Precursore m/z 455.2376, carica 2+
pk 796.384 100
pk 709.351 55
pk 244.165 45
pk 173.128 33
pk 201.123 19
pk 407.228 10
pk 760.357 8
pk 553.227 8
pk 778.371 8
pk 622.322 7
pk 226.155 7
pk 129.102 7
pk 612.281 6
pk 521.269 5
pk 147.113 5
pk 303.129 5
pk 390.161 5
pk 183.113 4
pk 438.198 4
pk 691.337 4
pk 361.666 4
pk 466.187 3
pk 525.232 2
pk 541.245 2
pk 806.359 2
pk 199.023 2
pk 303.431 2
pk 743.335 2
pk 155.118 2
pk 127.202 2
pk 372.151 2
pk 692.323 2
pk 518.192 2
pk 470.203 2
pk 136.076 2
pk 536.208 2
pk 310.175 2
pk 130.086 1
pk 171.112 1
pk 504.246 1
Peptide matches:
#1 ISSTNYPK - 0.99
Calculated mass: 908.4603 Da
Matched intensity: 85%
Backbone bonds with an ion: 7 of 7
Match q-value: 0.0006
Precursor neutral mass: 908.461 Da
Order not fixed by the main ion series: none
Fragment matches: 129.102 = y1-H2O, 130.086 = y1-NH3, 136.076 = imm Y, 147.113 = y1, 173.128 = a2, 183.113 = b2-H2O, 201.123 = b2, 226.155 = y2-H2O, 244.165 = y2, 303.129 = STN internal, 390.161 = SSTN internal, 407.228 = y3, 504.246 = y4-NH3, 521.269 = y4, 622.322 = y5, 691.337 = y6-H2O, 692.323 = y6-NH3, 709.351 = y6, 778.371 = y7-H2O, 796.384 = y7

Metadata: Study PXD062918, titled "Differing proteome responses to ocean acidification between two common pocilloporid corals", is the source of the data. The material is from Stylophora pistillata. Experimental condition: material: whole body tissue; treatment: seawater pCO2 ~480 ppm (control); time: 62 days; medium: seawater at 28 C; method: Q Exactive HF, label-free. Proteolysis was carried out with trypsin. Fragmentation: HCD.